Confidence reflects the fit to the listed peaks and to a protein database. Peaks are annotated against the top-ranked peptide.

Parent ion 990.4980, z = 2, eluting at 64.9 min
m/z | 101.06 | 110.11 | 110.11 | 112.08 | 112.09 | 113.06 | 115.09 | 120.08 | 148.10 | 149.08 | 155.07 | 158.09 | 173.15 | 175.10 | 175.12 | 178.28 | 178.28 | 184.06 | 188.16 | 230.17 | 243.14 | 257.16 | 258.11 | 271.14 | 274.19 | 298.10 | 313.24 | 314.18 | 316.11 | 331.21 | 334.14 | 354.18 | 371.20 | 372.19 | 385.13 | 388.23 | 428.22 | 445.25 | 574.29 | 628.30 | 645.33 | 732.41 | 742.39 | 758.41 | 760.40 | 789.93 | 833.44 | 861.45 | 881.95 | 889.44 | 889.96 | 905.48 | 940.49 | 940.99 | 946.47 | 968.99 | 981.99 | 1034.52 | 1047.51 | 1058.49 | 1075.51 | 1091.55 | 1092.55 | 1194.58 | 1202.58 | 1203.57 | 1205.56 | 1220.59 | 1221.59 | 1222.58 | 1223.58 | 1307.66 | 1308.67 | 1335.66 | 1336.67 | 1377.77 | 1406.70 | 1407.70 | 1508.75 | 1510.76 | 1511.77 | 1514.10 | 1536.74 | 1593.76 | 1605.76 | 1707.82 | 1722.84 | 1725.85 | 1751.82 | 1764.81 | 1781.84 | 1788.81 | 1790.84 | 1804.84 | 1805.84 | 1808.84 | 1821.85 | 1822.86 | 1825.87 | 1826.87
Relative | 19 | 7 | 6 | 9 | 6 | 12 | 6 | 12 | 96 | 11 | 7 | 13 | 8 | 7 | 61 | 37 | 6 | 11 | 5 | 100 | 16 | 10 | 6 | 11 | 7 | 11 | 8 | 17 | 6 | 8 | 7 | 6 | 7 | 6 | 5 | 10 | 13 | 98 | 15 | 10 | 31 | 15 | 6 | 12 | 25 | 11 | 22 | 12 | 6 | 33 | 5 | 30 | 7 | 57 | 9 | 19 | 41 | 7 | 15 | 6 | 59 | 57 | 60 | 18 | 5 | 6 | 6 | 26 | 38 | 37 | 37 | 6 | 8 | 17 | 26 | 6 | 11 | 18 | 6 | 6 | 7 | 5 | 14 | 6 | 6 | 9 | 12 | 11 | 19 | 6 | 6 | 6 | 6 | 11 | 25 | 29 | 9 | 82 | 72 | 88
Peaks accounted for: 175.12 y1, 274.19 y2, 331.21 y3, 388.23 y4, 445.25 y5, 574.29 y6, 645.33 y7, 758.41 y8, 905.48 y9, 1034.52 y10, 1091.55 y11, 1220.59 y12, 760.40 b4, 889.44 b5, 946.47 b6, 1075.51 b7, 1222.58 b8, 1335.66 b9, 1406.70 b10, 158.09 y1-NH3, 257.16 y2-NH3, 314.18 y3-NH3, 371.20 y4-NH3, 428.22 y5-NH3, 628.30 y7-NH3, 1202.58 y12-H2O, 742.39 b4-H2O, 1205.56 b8-NH3, 732.41 a4, 861.45 a5, 1047.51 a7, 1194.58 a8, 1307.66 a9, 258.11 internal AEG, 271.14 internal GGGV, 298.10 internal EGE-H2O, 316.11 internal EGE, 334.14 internal GEF, 112.09 imm R-NH3, 120.08 imm F, 230.17 tag ion, 1092.55 y11 isotope, 1203.57 y12-H2O isotope, 1221.59 y12 isotope, 1223.58 b8 isotope, 1308.67 a9 isotope, 1336.67 b9 isotope, 1407.70 b10 isotope
Assignment: [+229.1629]-TNSK[+100.0160]EGEFIAEGGGVR - probable
Error: +0.8 ppm
Intensity explained: 54%
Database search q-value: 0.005
Observed mass: 1978.981 Da
Order taken from the database: T1-K4

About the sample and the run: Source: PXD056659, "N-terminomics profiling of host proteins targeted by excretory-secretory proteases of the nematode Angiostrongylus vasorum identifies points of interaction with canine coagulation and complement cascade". The study covers Canis lupus familiaris and Angiostrongylus vasorum. Sample details: material: plasma (citrate); health: healthy; tmt channels: Angiostrongylus vasorum ESP-treated and PBS control, 5 dogs each; extract: post-polymer N-terminal peptides (TAILS). The peptides result from digestion with trypsin. These are HCD spectra acquired on Orbitrap Fusion Lumos.